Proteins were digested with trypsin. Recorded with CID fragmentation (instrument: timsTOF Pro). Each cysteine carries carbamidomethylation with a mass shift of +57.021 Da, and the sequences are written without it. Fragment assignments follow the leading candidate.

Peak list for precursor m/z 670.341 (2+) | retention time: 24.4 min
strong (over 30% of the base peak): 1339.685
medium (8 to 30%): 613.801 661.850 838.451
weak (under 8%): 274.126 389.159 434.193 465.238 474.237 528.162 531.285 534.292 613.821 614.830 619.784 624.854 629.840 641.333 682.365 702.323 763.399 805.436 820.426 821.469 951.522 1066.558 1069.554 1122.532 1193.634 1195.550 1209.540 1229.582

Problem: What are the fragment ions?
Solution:
ion	m/z
y7	838.451
y8 +I	951.522
y9 +D	1066.558
y10^2 +C	613.801
b2 +IC	274.126
b3 +D	389.159
b9	1122.532
y7-H2O	820.426
prec	1339.685

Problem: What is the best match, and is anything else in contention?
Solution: ICDISRTEFAK
Assignment confidence: 99%
Other candidates: none